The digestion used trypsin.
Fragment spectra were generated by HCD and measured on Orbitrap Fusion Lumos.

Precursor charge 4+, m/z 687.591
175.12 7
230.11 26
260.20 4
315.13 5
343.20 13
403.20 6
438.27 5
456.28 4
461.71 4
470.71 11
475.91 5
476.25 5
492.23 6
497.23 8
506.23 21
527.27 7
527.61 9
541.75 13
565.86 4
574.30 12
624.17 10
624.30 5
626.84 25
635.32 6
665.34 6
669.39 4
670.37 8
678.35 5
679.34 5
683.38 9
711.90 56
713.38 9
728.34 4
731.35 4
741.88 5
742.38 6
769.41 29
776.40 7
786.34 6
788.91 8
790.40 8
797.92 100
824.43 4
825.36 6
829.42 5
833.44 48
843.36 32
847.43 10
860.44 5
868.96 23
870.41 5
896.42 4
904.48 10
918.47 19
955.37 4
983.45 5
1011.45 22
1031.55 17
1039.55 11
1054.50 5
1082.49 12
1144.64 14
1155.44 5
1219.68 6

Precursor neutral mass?
The value is 2746.335 Da, the product of (m/z − 1.00728) and 4.

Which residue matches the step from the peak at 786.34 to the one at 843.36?
The match is glycine (G): gap 57.02, residue mass 57.02.

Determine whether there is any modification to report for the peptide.
No modification to report.

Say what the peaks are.
y_1 at 175.12; y_5 at 574.30; y_8 at 829.42; y_10 at 1039.55; y_12^2 at 626.84; y_13^2 at 683.38; y_14^2 at 711.90; y_15^2 at 769.41; y_16^2 at 797.92; y_17^2 at 833.44; y_18^2 at 868.96; y_19^2 at 904.48; b_8 at 786.34; b_9 at 843.36; b_10^2 at 470.71; b_11 at 1011.45; b_11^2 at 506.23; b_12 at 1082.49; b_12^2 at 541.75; y_16-18^2 at 788.91; y_17-18^2 at 824.43; y_18-17^2 at 860.44; b_10-18^2 at 461.71; b_11-18^2 at 497.23; a_11 at 983.45; a_12 at 1054.50; int AAGD at 315.13

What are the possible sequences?
DGGGVRDEGPAAAGDGLGRPLGPTPSQSR (prob. 99%)

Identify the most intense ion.
It is y_16^2 at m/z 797.92: the last 16 residues (GDGLGRPLGPTPSQSR), charge 2+.

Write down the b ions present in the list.
b8, b9, b10, b11 and b12.